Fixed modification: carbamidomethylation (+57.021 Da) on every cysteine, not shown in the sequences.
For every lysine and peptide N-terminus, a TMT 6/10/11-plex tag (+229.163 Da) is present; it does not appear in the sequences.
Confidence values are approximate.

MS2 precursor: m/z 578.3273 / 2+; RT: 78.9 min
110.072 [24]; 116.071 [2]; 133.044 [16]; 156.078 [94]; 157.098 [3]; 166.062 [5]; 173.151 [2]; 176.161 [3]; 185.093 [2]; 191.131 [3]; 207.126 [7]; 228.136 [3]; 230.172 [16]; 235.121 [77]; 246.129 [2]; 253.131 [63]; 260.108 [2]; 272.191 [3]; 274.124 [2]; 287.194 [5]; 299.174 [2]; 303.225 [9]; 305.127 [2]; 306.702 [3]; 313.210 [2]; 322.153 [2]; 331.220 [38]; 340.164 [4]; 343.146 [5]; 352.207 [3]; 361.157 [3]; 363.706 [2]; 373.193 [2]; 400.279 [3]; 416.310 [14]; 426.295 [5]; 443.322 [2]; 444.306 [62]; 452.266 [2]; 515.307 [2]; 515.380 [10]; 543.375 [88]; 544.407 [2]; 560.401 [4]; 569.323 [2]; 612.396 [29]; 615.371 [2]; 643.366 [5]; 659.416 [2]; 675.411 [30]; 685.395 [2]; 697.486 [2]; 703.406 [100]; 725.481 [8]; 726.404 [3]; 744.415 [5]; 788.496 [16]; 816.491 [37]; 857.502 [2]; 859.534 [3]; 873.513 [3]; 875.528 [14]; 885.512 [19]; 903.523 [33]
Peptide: TIVCLSPH
Probability correct: 99%
Monoisotopic mass: 1154.6321 Da; Explained intensity: 87%; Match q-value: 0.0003; Protein's organism: Desulfitobacterium hafniense
What each peak is:
y1: 156.078
y2: 253.131
y3: 340.164
b1: 331.220
b2: 444.306
b3: 543.375
b4: 703.406
b5: 816.491
b6: 903.523
y2-H2O: 235.121
y3-H2O: 322.153
b2-H2O: 426.295
b4-H2O: 685.395
b6-H2O: 885.512
a1: 303.225
a2: 416.310
a3: 515.380
a4: 675.411
a5: 788.496
a6: 875.528
p-H2O(2+): 569.323
internal SP-CO: 157.098
internal SP: 185.093
internal CL-CO: 246.129
internal VC: 260.108
internal CL: 274.124
internal CLS-H2O: 343.146
internal CLS: 361.157
internal IVC: 373.193
imm H: 110.072
imm C(cam): 133.044
cleaved tag: 230.172

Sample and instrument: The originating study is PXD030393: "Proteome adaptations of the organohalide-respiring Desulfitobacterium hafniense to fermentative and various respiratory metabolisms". The sample originates from Desulfitobacterium hafniense DCB-2. Experimental condition: strain: DCB-2; material: cells; extract: OFF-Gel peptide fraction; fraction: 10. Proteolytic enzyme: trypsin. Recorded with HCD fragmentation (instrument: Orbitrap Fusion Lumos).